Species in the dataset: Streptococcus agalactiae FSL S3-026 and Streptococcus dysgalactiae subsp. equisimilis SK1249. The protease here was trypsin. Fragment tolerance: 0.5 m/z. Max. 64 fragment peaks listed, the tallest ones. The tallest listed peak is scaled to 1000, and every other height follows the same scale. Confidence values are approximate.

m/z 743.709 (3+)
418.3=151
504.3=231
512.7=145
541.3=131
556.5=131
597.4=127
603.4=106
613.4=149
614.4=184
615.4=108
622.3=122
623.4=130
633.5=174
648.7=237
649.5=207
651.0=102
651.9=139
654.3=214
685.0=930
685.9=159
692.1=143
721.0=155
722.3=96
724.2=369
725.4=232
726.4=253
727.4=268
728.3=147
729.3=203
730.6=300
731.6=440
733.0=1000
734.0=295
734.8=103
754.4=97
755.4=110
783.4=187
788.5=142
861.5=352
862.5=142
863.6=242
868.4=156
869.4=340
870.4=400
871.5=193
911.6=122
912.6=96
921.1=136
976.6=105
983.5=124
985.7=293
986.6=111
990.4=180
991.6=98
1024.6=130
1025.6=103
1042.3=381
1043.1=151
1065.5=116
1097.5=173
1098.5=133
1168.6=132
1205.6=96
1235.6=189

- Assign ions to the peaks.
  y(4)+ (504.3), y(5)+ (633.5), y(7)+ (861.5), y(8)+ (990.4), y(10)+ (1205.6), y(10)++ (603.4), y(12)++ (724.2), y(13)++ (788.5), b(5)+ (541.3), b(6)+ (654.3), b(7)+ (783.4), b(8)+ (911.6), b(9)+ (1024.6), b(9)++ (512.7), b(10)++ (556.5), b(12)++ (685.0), b(15)++ (863.6), b(16)++ (921.1), b(18)++ (1042.3), b(17)-H2O++ or y(17)-H2O++ (976.6), y(17)++ or b(17)++ (985.7), y(7)+ isotope (862.5), y(8)+ isotope (991.6), b(9)+ isotope (1025.6)

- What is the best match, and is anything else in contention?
  #1 MQAPILEQLSQEIDEDELK (0.99)

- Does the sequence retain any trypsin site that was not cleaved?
  No missed cleavages.